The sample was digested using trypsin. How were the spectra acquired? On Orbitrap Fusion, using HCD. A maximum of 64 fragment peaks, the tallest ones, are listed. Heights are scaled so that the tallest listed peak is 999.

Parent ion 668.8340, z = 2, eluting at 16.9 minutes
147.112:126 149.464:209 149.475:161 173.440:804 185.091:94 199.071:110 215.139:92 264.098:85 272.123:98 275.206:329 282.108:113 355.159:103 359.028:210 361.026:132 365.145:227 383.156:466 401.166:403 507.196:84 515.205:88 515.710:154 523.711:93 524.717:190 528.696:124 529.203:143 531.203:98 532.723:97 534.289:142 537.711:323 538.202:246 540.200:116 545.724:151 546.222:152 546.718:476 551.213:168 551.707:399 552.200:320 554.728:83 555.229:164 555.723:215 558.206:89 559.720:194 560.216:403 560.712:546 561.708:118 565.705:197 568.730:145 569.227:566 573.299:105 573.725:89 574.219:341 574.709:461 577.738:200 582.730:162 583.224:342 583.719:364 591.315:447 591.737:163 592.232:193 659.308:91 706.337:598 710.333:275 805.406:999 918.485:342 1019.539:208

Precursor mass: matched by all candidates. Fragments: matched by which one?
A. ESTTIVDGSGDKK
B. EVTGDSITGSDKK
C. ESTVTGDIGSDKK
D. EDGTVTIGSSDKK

Best fit: A

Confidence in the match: secure
Ions assigned:
y_1 147.11
y_2 275.21
y_5 534.29
y_6 591.32
y_7 706.34
y_8 805.41
y_9 918.49
y_10 1019.54
y_6-H2O 573.30
b_2-H2O 199.07
b_4-H2O 401.17
int(VDG) 272.12